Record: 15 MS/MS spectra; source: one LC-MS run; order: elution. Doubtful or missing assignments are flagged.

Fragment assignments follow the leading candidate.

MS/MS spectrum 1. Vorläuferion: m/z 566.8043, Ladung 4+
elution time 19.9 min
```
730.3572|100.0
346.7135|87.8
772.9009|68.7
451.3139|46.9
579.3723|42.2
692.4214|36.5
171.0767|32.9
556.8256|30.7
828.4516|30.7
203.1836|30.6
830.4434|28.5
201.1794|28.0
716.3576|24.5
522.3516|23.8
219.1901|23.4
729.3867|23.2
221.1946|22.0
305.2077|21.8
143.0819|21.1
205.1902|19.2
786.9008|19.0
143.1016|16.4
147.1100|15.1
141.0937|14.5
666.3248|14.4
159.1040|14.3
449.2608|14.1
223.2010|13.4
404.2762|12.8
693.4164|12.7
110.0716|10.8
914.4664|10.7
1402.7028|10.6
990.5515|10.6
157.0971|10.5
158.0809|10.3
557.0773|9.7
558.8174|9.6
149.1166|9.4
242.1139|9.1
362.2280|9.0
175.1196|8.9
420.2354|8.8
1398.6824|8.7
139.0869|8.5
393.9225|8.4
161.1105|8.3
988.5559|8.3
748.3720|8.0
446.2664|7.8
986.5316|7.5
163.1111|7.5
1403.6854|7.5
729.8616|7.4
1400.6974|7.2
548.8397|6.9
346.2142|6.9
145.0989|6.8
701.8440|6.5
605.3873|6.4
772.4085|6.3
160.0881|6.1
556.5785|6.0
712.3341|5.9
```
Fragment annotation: 451.3139 is y1, 522.3516 is y2, 579.3723 is y3, 692.4214 is y4, 346.7135 is y4(2+), 362.2280 is b1, 449.2608 is b2, 748.3720 is b5, 666.3248 is b11(2+), 701.8440 is b12(2+), 730.3572 is b13(2+), 786.9008 is b14(2+), 242.1139 is internal P[Oxidation]GA
First choice: [iTRAQ8plex]-GSP[Oxidation]GEAGRP[Oxidation]GEAGLP[Oxidation]GAK[iTRAQ8plex]
Match confidence: medium
Also possible: nothing close

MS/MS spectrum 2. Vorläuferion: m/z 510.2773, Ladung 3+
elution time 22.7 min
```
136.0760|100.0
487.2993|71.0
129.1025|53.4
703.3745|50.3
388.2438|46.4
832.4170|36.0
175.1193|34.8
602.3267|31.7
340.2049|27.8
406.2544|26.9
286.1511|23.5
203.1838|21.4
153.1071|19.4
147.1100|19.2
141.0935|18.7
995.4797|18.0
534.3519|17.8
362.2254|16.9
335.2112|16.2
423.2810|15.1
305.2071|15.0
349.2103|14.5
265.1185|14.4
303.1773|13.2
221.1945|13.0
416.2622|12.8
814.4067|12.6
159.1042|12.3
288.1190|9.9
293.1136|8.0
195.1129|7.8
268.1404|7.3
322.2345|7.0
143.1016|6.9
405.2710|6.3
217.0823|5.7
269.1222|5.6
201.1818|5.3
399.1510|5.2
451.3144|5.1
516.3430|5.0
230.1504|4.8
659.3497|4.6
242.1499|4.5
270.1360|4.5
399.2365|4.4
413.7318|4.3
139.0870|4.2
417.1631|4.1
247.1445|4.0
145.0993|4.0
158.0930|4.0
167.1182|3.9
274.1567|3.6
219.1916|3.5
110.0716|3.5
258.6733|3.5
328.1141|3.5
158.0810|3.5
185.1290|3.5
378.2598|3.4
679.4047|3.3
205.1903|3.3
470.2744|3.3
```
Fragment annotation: 175.1193 is y1, 303.1773 is y2, 416.2622 is y3, 487.2993 is y4, 602.3267 is y5, 703.3745 is y6, 832.4170 is y7, 995.4797 is y8, 534.3519 is b2, 349.2103 is b3(2+), 413.7318 is b4(2+), 158.0930 is y1-NH3, 286.1511 is y2-NH3, 399.2365 is y3-NH3, 470.2744 is y4-NH3, 814.4067 is y7-H2O, 516.3430 is b2-H2O, 258.6733 is b2-H2O(2+), 679.4047 is b3-H2O, 340.2049 is b3-H2O(2+), 185.1290 is internal AI, 217.0823 is internal TD, 242.1499 is internal IQ, 265.1185 is internal YE-CO, 288.1190 is internal TDA, 293.1136 is internal YE, 417.1631 is internal ETDA, 136.0760 is imm(Y)
First choice: TK[iTRAQ8plex]YETDAIQR
Match confidence: high
Also possible: nothing close
Mods: an iTRAQ 8-plex tag on K2; Elemental formula: C59[13C]7H109N18[15N]O22; Calculated mass: 1527.8200 Da; Error: -6.5 ppm; Explained intensity: 57%

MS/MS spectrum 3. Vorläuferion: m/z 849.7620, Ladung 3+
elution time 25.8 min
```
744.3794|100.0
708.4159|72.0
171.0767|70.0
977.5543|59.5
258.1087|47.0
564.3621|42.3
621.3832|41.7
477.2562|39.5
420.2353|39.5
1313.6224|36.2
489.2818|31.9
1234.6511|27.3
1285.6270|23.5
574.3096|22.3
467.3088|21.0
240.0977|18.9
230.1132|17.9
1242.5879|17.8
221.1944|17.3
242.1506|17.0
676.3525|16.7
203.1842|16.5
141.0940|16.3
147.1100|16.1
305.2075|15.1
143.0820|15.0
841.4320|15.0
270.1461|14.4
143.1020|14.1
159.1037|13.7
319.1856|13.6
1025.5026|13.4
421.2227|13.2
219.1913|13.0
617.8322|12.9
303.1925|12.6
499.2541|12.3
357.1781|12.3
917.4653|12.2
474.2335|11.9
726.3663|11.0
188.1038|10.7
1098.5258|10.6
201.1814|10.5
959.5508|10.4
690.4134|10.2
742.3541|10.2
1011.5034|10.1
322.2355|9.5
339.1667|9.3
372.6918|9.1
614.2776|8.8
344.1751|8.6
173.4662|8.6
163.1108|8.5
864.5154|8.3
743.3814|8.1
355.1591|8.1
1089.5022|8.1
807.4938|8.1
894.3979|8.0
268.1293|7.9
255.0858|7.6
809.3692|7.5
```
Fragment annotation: 564.3621 is y2, 621.3832 is y3, 708.4159 is y4, 807.4938 is y5, 864.5154 is y6, 977.5543 is y7, 489.2818 is y7(2+), 1234.6511 is y10, 617.8322 is y10(2+), 420.2353 is b1, 477.2562 is b2, 574.3096 is b3, 744.3794 is b5, 841.4320 is b6, 1011.5034 is b8, 1098.5258 is b9, 1242.5879 is b11, 1313.6224 is b12, 690.4134 is y4-H2O, 959.5508 is y7-H2O, 726.3663 is b5-H2O, 1285.6270 is a12, 143.0820 is internal P[Oxidation]G-CO, 171.0767 is internal P[Oxidation]G, 240.0977 is internal P[Oxidation]GS-H2O, 258.1087 is internal P[Oxidation]GS, 268.1293 is internal GPP[Oxidation], 270.1461 is internal P[Oxidation]GV, 355.1591 is internal PP[Oxidation]GS, 357.1781 is internal SP[Oxidation]GV
First choice: [iTRAQ8plex]-DGPP[Oxidation]GPP[Oxidation]GSSGAP[Oxidation]GSP[Oxidation]GVSGP[Oxidation]K[iTRAQ8plex]
Match confidence: medium
Also possible: nothing close

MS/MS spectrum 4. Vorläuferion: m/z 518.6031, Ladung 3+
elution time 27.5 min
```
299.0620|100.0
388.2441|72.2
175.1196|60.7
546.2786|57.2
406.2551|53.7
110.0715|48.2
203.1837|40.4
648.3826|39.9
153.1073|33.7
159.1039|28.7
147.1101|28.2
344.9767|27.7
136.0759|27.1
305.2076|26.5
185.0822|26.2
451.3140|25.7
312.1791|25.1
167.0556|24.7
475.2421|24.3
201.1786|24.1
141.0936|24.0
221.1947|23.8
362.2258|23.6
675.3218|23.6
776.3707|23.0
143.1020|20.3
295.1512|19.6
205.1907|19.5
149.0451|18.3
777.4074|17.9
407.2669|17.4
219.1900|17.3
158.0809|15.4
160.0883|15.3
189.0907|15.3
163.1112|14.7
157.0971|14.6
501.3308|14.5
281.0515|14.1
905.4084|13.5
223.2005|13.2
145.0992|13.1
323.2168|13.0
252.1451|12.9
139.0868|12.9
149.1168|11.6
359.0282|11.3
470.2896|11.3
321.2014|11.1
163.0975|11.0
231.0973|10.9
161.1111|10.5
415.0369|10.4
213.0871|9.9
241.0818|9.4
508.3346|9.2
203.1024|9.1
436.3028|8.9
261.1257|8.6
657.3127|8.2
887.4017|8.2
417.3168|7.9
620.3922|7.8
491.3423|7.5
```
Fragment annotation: 175.1196 is y1, 312.1791 is y2, 475.2421 is y3, 546.2786 is y4, 675.3218 is y5, 776.3707 is y6, 905.4084 is y7, 406.2551 is b1, 648.3826 is b3, 295.1512 is y2-NH3, 657.3127 is y5-H2O, 887.4017 is y7-H2O, 501.3308 is b2-H2O, 491.3423 is a2, 620.3922 is a3, 110.0715 is imm(H), 136.0759 is imm(Y)
First choice: [iTRAQ8plex]-TLEETEAYHR selected as M+1
Match confidence: high
Also possible: nothing close
Mods: an iTRAQ 8-plex tag on the N-terminus; Elemental formula: C60[13C]7H105N18[15N]O23; Calculated mass: 1551.7836 Da; Explained intensity: 33%

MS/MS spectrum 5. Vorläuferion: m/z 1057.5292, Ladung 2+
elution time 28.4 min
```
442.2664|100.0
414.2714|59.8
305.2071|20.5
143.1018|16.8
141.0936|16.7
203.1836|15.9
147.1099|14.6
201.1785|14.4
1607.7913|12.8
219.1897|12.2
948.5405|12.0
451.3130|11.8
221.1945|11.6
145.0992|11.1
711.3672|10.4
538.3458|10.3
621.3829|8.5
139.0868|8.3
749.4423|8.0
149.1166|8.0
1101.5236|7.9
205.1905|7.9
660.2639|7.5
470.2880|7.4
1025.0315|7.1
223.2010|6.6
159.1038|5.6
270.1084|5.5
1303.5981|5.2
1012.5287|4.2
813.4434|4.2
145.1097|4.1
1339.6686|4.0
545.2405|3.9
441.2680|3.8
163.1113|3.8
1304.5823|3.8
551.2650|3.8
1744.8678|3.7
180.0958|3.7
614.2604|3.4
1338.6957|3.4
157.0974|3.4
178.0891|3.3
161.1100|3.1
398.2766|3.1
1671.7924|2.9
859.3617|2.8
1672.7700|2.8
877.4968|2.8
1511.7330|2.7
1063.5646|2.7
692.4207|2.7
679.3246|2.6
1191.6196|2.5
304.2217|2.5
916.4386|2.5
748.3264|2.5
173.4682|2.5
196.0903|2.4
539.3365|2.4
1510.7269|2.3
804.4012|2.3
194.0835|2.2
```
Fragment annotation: 451.3130 is y1, 538.3458 is y2, 813.4434 is y5, 1012.5287 is y7, 1671.7924 is y14, 442.2664 is b1, 711.3672 is b4, 1101.5236 is b8, 551.2650 is b8(2+), 679.3246 is b11(2+), 621.3829 is y3-CH4SO, 692.4207 is y4-CH4SO, 749.4423 is y5-CH4SO, 877.4968 is y6-CH4SO, 948.5405 is y7-CH4SO, 1063.5646 is y8-CH4SO, 1191.6196 is y10-CH4SO, 1338.6957 is y11-CH4SO, 1510.7269 is y13-CH4SO, 1607.7913 is y14-CH4SO, 414.2714 is a1, 1025.0315 is p-CH4SO(2+), 270.1084 is internal PGD, 1511.7330 is y13-CH4SO M+1
First choice: [iTRAQ8plex]-HPGDFGADAQGAM[Oxidation]SK[iTRAQ8plex] selected as M+1
Match confidence: high
Also possible: nothing close
Mods: an iTRAQ 8-plex tag on the N-terminus, oxidation on M13 and an iTRAQ 8-plex tag on K15; Elemental formula: C76[13C]14H141N25[15N]2O29S; Calculated mass: 2112.0520 Da; Explained intensity: 53%

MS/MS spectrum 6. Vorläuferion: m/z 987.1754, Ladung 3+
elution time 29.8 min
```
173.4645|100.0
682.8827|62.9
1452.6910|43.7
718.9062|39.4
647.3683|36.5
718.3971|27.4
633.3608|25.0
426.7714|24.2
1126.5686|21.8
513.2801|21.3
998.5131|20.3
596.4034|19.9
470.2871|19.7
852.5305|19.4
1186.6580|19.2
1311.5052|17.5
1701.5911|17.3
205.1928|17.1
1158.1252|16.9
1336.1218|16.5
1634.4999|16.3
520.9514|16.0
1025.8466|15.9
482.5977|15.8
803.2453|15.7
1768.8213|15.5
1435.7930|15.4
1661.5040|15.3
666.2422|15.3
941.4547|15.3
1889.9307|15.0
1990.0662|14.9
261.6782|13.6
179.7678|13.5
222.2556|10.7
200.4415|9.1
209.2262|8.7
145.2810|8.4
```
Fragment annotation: 513.2801 is y5, 998.5131 is y12, 1126.5686 is y13, 1452.6910 is y17, 852.5305 is b2, 426.7714 is b2(2+), 647.3683 is b7(2+), 682.8827 is b8(2+), 1435.7930 is b9, 718.3971 is b9(2+)
First choice: [iTRAQ8plex]-K[iTRAQ8plex]DAPSGEAAAPGGDQGGGGGLSPGPSR selected as M+1
Match confidence: fairly high
Also possible: nothing close
Mods: an iTRAQ 8-plex tag on the N-terminus and an iTRAQ 8-plex tag on K1; Elemental formula: C109[13C]14H200N38[15N]2O44; Calculated mass: 2957.5052 Da; Explained intensity: 35%

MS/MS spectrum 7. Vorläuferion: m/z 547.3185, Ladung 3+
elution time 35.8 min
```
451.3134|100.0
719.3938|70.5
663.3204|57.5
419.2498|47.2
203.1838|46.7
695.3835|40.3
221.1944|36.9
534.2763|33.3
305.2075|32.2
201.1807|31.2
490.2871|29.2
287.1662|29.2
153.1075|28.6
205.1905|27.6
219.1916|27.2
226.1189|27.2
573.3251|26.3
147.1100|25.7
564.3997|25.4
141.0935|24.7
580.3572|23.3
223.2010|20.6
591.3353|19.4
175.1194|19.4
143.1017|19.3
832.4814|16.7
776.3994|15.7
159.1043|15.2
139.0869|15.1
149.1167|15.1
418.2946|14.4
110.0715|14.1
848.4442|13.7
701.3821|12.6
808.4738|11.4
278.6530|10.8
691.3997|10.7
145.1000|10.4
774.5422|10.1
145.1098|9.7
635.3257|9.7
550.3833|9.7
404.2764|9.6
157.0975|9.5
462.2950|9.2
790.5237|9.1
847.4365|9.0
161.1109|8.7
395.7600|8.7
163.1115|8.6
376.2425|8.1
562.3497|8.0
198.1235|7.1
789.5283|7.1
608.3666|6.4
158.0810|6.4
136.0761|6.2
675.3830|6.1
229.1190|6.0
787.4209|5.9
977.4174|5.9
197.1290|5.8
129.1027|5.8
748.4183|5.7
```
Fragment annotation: 451.3134 is y1, 580.3572 is y2, 695.3835 is y3, 808.4738 is y4, 419.2498 is b1, 490.2871 is b2, 591.3353 is b3, 719.3938 is b4, 832.4814 is b5, 562.3497 is y2-H2O, 573.3251 is b3-H2O, 701.3821 is b4-H2O, 462.2950 is a2, 691.3997 is a4
First choice: [iTRAQ8plex]-NATQILN[Deamidated]EK[iTRAQ8plex]
Match confidence: fairly high
Also possible: nothing close
Mods: an iTRAQ 8-plex tag on the N-terminus, deamidation on N7 and an iTRAQ 8-plex tag on K9; Elemental formula: C57[13C]14H122N18[15N]2O23; Calculated mass: 1638.9402 Da; Error: -4.0 ppm; Explained intensity: 34%

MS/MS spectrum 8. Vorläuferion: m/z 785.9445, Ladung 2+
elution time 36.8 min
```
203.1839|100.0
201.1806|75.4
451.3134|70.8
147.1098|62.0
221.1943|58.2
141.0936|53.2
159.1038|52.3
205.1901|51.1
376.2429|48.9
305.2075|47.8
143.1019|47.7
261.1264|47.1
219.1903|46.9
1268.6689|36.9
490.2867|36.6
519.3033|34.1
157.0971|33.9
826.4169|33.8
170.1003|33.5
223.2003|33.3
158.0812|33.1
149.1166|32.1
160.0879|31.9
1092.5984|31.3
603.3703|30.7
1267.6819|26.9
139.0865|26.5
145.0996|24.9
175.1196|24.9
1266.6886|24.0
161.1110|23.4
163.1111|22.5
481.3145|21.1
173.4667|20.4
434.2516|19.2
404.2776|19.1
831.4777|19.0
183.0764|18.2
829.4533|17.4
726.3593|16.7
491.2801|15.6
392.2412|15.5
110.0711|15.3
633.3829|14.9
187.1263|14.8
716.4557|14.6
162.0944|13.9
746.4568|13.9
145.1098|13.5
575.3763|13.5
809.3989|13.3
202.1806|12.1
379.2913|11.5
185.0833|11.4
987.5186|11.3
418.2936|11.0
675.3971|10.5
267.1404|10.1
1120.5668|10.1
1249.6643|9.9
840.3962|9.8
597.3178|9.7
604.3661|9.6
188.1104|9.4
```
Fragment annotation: 451.3134 is y1, 376.2429 is b1, 490.2867 is b2, 603.3703 is b3, 716.4557 is b4, 831.4777 is b5, 1120.5668 is b8, 575.3763 is a3, 305.2075 is whole tag
First choice: [iTRAQ8plex]-ANLIN[Deamidated]SSDK[iTRAQ8plex]
Match confidence: medium
Also possible: nothing close

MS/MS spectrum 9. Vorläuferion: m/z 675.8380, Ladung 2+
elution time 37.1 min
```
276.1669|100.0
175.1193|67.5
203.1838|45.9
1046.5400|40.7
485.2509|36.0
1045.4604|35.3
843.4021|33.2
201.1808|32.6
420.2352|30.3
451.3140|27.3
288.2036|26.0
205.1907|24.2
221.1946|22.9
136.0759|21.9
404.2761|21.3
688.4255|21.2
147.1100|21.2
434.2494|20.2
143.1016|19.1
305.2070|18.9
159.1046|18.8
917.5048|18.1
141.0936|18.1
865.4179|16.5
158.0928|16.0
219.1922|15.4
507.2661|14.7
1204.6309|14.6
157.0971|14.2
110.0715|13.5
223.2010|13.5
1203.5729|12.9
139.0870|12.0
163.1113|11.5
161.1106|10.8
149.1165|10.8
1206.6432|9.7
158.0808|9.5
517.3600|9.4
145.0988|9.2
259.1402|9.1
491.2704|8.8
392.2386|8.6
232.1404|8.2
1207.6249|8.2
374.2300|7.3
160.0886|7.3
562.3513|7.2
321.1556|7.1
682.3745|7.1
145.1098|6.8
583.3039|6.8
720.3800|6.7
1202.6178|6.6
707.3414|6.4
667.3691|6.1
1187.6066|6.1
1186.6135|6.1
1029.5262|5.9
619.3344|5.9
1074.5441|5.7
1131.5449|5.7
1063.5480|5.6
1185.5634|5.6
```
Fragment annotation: 175.1193 is y1, 485.2509 is y3, 843.4021 is y7, 392.2386 is b1, 507.2661 is b2, 865.4179 is b6, 158.0928 is y1-NH3, 321.1556 is y2-NH3, 136.0759 is imm(Y)
First choice: [iTRAQ8plex]-SDGSVDFYR selected as M+1
Match confidence: fairly high
Also possible: nothing close
Mods: an iTRAQ 8-plex tag on the N-terminus; Elemental formula: C52[13C]7H88N15[15N]O20; Calculated mass: 1348.6566 Da; Explained intensity: 20%

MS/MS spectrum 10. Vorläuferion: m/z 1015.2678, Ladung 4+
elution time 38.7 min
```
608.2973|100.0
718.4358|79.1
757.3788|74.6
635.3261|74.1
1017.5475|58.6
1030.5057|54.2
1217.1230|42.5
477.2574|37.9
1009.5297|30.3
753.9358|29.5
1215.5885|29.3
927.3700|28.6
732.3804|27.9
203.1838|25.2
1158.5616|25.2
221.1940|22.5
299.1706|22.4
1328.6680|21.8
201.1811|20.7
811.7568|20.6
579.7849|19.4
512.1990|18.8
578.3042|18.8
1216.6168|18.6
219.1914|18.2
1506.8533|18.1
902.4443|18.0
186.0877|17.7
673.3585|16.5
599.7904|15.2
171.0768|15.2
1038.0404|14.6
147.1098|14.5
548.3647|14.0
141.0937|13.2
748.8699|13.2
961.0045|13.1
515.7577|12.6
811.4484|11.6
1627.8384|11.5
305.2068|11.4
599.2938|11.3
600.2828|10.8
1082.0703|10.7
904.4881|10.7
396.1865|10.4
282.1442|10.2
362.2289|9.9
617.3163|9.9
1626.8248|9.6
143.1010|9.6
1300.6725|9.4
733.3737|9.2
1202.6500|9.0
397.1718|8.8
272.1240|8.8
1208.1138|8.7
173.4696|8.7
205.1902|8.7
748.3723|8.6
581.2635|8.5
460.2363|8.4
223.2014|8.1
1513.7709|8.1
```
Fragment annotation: 548.3647 is y2, 718.4358 is y4, 904.4881 is y6, 1017.5475 is y7, 1506.8533 is y9, 753.9358 is y9(2+), 1216.6168 is y19(2+), 362.2289 is b1, 477.2574 is b2, 578.3042 is b3, 635.3261 is b4, 732.3804 is b5, 902.4443 is b7, 1030.5057 is b8, 1158.5616 is b9, 1215.5885 is b10, 1328.6680 is b11, 1626.8248 is b14, 1208.1138 is y19-NH3(2+), 617.3163 is b4-H2O, 1300.6725 is a11, 171.0768 is internal P[Oxidation]G, 186.0877 is internal GQ, 272.1240 is internal P[Oxidation]GT, 299.1706 is internal QGL, 396.1865 is internal PP[Oxidation]GQ, 397.1718 is internal PP[Oxidation]GE, 581.2635 is internal PP[Oxidation]GQQG, 1217.1230 is y19(2+) M+1, 1627.8384 is b14 M+1
First choice: [iTRAQ8plex]-GDTGPP[Oxidation]GQQGLQGLP[Oxidation]GTSGPP[Oxidation]GENGK[iTRAQ8plex]P[Oxidation]GEP[Oxidation]GPK[iTRAQ8plex]
Match confidence: low
Also possible: nothing close

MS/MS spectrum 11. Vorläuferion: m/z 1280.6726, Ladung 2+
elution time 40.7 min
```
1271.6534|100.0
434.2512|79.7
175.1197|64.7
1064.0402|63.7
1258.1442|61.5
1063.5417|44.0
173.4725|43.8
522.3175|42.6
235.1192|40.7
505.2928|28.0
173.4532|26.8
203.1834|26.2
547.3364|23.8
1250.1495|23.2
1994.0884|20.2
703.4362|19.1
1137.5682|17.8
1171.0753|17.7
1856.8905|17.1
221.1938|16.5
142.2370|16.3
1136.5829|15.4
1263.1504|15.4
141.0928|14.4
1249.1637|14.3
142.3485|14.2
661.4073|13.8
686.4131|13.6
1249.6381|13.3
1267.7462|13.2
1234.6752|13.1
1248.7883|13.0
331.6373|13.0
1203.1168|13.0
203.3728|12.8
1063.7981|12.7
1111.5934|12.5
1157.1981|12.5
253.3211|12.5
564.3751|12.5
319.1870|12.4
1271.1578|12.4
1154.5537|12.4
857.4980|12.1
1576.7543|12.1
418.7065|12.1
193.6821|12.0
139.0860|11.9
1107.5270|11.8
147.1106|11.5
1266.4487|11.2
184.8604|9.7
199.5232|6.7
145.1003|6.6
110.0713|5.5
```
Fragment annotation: 175.1197 is y1, 522.3175 is y4, 1154.5537 is y10, 1856.8905 is y17, 1063.5417 is y19(2+), 434.2512 is b1, 547.3364 is b2, 703.4362 is b3, 857.4980 is b5, 1136.5829 is b18(2+), 505.2928 is y4-NH3, 1137.5682 is y10-NH3, 1249.6381 is y11-H2O, 686.4131 is b3-NH3, 1271.1578 is p-H2O(2+), 1271.6534 is p-NH3(2+), 235.1192 is internal PH, 110.0713 is imm(H), 1064.0402 is y19(2+) M+1
First choice: [iTRAQ8plex]-EIRPGGNYTITC[Carbamidomethyl]VGNTPHLR selected as M+1
Match confidence: medium
Also possible: nothing close

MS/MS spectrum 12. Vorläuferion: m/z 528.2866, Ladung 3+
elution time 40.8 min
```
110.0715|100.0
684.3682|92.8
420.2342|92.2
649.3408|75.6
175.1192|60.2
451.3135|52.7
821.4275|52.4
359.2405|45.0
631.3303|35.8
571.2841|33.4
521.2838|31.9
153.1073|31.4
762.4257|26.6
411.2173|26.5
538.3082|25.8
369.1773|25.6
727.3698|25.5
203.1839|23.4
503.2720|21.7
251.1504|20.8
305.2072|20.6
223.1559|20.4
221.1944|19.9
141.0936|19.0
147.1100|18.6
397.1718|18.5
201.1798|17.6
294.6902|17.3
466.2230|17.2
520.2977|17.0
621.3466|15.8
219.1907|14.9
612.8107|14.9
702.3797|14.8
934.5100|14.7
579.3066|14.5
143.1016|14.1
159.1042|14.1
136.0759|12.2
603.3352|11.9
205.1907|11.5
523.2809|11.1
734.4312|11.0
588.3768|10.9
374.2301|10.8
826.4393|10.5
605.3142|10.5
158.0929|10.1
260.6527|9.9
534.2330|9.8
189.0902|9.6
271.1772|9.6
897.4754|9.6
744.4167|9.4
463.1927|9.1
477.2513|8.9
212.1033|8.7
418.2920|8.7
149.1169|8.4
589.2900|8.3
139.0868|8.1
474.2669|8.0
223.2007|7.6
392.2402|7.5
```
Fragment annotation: no assignments
First choice: no reliable match

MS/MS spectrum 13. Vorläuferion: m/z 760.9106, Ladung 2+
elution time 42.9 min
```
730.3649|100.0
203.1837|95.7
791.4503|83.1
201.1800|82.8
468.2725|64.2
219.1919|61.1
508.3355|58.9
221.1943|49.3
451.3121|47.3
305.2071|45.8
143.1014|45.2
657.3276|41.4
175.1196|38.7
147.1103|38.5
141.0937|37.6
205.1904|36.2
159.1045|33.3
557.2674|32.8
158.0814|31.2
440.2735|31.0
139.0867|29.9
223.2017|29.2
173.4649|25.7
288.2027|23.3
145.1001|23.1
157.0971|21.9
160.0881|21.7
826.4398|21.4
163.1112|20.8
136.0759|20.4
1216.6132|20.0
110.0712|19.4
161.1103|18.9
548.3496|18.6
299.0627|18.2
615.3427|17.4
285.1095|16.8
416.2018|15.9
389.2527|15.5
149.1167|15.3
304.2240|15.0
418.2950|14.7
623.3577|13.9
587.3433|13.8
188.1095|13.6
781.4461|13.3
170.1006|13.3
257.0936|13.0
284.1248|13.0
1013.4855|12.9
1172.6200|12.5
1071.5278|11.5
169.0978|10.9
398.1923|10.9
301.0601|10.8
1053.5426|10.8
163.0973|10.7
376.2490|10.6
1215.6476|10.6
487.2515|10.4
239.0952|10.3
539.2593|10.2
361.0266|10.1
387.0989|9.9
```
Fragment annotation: 451.3121 is y1, 508.3355 is y2, 623.3577 is y3, 791.4503 is y5, 1053.5426 is y7, 468.2725 is b1, 615.3427 is b2, 730.3649 is b3, 1013.4855 is b6, 440.2735 is a1, 587.3433 is a2, 136.0759 is imm(Y)
First choice: [iTRAQ8plex]-YFDPAN[Deamidated]GK[iTRAQ8plex]
Match confidence: high
Also possible: nothing close
Mods: an iTRAQ 8-plex tag on the N-terminus, deamidation on N6 and an iTRAQ 8-plex tag on K8; Elemental formula: C56[13C]14H105N15[15N]2O20; Calculated mass: 1519.8132 Da; Error: -4.3 ppm; Explained intensity: 27%

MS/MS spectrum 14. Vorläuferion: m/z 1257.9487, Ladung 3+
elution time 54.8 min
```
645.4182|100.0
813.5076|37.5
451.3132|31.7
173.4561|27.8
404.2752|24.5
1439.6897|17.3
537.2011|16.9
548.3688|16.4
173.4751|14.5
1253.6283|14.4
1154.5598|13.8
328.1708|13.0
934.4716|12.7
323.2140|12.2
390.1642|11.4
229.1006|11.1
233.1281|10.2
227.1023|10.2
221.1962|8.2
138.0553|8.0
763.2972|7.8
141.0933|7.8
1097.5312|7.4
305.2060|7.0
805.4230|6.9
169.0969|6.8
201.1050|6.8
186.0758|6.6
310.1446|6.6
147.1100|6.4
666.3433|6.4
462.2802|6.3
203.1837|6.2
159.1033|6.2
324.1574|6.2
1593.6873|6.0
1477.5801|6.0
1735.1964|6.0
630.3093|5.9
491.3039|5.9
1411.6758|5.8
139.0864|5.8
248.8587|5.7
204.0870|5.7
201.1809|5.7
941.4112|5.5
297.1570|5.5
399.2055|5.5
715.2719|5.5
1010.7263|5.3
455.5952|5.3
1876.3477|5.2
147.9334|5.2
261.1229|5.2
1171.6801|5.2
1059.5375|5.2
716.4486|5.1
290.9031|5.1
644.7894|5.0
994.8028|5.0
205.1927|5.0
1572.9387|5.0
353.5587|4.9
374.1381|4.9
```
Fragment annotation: 451.3132 is y1, 548.3688 is y2, 645.4182 is y3, 323.2140 is y3(2+), 716.4486 is y4, 813.5076 is y5, 1171.6801 is y8, 404.2752 is b1, 491.3039 is b2, 805.4230 is b5, 934.4716 is b6, 1097.5312 is b7, 1154.5598 is b8, 1253.6283 is b9, 1439.6897 is b11, 169.0969 is internal PA, 201.1050 is internal MP-CO, 227.1023 is internal EP, 229.1006 is internal MP, 233.1281 is internal PY-CO, 261.1229 is internal PY, 374.1381 is internal EPM[Oxidation], 390.1642 is internal EPY
First choice: [iTRAQ8plex]-VSAENEYGVGEPYEMPEPM[Oxidation]VATEQPAPPK[iTRAQ8plex] selected as M+1
Match confidence: very low
Also possible: [iTRAQ8plex]-VSAENEYGVGEPYEM[Oxidation]PEPMVATEQPAPPK[iTRAQ8plex] selected as M+1, very low; [iTRAQ8plex]-VSAENEYGVGEP[Oxidation]YEMPEPMVATEQPAPPK[iTRAQ8plex] selected as M+1, very low; [iTRAQ8plex]-VSAENEYGVGEPYEMP[Oxidation]EPMVATEQPAPPK[iTRAQ8plex] selected as M+1, very low

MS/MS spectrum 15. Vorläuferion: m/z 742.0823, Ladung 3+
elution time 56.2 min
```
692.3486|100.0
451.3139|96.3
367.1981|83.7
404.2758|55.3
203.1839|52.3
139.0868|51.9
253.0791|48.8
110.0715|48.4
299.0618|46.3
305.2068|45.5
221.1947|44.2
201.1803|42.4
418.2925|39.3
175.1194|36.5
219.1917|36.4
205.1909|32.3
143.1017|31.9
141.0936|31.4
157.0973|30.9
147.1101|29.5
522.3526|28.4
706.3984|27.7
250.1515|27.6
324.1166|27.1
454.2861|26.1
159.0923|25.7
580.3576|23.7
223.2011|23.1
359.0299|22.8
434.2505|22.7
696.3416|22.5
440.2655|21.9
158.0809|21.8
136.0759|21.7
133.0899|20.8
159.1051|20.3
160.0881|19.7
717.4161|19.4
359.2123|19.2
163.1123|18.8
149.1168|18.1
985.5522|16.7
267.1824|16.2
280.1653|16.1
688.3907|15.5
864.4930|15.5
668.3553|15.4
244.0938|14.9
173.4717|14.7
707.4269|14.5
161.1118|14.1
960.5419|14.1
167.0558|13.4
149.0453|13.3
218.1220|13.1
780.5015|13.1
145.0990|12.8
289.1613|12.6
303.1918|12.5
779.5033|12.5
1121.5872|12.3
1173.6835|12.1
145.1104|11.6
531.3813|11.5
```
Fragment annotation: 451.3139 is y1, 580.3576 is y2, 717.4161 is y3, 359.2123 is y3(2+), 864.4930 is y4, 1121.5872 is y6, 404.2758 is b1, 706.3984 is b5, 1173.6835 is b10, 688.3907 is b5-H2O, 985.5522 is b8-H2O, 110.0715 is imm(H), 159.0923 is imm(W)
First choice: [iTRAQ8plex]-VAGSSPISVAWFHEK[iTRAQ8plex] selected as M+1
Match confidence: high
Also possible: nothing close
Mods: an iTRAQ 8-plex tag on the N-terminus and an iTRAQ 8-plex tag on K15; Elemental formula: C89[13C]14H159N25[15N]2O27; Calculated mass: 2222.2309 Da; Explained intensity: 22%

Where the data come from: Species of origin: Sus scrofa domesticus. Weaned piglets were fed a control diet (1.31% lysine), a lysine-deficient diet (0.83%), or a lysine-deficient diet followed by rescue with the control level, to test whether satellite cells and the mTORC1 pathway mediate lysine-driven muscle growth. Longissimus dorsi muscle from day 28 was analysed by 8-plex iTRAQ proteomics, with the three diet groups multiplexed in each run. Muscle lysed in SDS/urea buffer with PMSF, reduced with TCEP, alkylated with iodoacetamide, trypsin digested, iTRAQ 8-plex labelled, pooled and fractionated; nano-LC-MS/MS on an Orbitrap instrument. The sample was digested using trypsin. The spectra come from Orbitrap Fusion, and fragmentation was by HCD.